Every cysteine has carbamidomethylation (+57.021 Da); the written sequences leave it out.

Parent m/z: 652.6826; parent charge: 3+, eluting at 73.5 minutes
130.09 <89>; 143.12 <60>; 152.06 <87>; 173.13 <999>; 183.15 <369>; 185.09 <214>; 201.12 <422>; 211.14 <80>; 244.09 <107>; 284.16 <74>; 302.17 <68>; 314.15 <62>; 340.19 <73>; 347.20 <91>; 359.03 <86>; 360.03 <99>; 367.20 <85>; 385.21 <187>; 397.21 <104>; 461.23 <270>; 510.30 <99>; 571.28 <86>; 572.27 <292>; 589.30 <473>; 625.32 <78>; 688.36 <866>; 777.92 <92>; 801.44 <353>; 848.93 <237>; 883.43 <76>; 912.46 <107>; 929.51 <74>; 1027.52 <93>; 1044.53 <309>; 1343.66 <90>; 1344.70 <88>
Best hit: SLTTPIEGIDQLVQNAEK
Estimated probability: 99%
Modifications: none
Theoretical neutral mass: 1955.0211 Da
Mass error: +2.5 ppm
Backbone bonds with an ion: 10 of 17
Protein's organism: Brucella abortus
Precursor neutral mass: 1955.026 Da
Marked peaks: 130.09 [y1-NH3], 173.13 [a2], 183.15 [int PI-CO], 201.12 [b2], 211.14 [int PI], 244.09 [int DQ], 284.16 [b3-H2O], 302.17 [b3], 314.15 [int QNA], 340.19 [int PIE], 347.20 [y3], 385.21 [b4-H2O], 397.21 [int PIEG], 461.23 [y4], 510.30 [int PIEGI], 571.28 [y5-H2O], 572.27 [y5-NH3], 589.30 [y5], 625.32 [int PIEGID], 688.36 [y6], 801.44 [y7], 912.46 [y8-NH3], 929.51 [y8], 1027.52 [b10], 1044.53 [y9], 1343.66 [y12]

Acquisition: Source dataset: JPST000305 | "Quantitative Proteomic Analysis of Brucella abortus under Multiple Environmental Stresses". The sample was taken from Brucella abortus. Sample conditions: strain: 104-M; material: cells. Proteins were cut into peptides with trypsin. The data come from Q Exactive.